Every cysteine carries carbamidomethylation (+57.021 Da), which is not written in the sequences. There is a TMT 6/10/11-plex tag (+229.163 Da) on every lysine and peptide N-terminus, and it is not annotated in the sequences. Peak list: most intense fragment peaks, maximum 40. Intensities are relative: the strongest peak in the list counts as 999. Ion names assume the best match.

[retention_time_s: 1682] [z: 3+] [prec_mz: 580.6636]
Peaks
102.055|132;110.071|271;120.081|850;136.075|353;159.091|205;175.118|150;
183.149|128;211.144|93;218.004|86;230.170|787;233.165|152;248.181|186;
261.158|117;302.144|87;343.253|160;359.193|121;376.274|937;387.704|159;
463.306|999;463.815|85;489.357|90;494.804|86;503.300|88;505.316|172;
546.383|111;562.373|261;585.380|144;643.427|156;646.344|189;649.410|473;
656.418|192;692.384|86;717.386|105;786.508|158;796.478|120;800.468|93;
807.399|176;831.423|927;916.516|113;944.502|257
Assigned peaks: 120.081 is F immonium | 230.170 is intact tag | 233.165 is int LF-CO | 261.158 is int LF | 376.274 is y1 | 463.306 is y2 | 503.300 is y8-H2O++ | 562.373 is y3 | 646.344 is b4 | 649.410 is y4 | 717.386 is b5 | 796.478 is y5 | 831.423 is b7 | 916.516 is a8 | 944.502 is b8
ID: SPTMAGGLFSVSK [very strong]
Modified residues: only the fixed ones; Intensity explained: 63%; Cleavages seen: 8 of 12; Organism: Gallus gallus; Observed mass: 1738.969 Da

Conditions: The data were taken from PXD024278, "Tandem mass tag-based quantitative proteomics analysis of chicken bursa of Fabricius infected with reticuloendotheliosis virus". The sample is from Gallus gallus. The sample: strain: specific-pathogen-free chicken; material: bursa of Fabricius; fraction: 5. The protein sample was treated with trypsin for digestion. Instrument and fragmentation method: Q Exactive Plus, HCD.